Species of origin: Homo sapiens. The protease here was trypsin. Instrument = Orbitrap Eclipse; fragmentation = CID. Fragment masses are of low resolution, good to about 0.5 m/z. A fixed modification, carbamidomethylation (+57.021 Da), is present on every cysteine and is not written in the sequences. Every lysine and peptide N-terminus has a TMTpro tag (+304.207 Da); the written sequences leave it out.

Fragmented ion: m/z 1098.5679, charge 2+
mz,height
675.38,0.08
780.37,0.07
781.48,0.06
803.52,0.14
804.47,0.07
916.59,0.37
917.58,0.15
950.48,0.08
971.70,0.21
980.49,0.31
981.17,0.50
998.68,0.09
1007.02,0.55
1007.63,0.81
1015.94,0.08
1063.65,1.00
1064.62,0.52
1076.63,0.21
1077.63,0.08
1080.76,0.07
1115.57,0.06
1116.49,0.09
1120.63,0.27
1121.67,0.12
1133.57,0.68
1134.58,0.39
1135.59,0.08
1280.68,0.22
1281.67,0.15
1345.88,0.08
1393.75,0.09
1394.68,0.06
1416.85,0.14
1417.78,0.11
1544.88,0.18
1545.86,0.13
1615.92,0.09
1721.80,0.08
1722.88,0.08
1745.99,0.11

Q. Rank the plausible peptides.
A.
1. AVAEQLFGPQAQAENTAF (99%)

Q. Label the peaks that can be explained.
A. [(780.37, "y7"), (1076.63, "y10"), (1133.57, "y11"), (1280.68, "y12"), (1393.75, "y13"), (1721.80, "y16"), (675.38, "b4"), (803.52, "b5"), (916.59, "b6"), (1063.65, "b7"), (1120.63, "b8"), (1345.88, "b10"), (1416.85, "b11"), (1544.88, "b12"), (1615.92, "b13"), (1115.57, "y11-H2O"), (1116.49, "y11-NH3"), (804.47, "b5 isotope"), (917.58, "b6 isotope"), (1064.62, "b7 isotope"), (1077.63, "y10 isotope"), (1121.67, "b8 isotope"), (1134.58, "y11 isotope"), (1281.67, "y12 isotope"), (1394.68, "y13 isotope"), (1417.78, "b11 isotope"), (1545.86, "b12 isotope"), (1722.88, "y16 isotope")]

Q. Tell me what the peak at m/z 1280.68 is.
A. mz=1280.68; ion=y12; description=the last 12 residues (FGPQAQAENTAF), charge 1+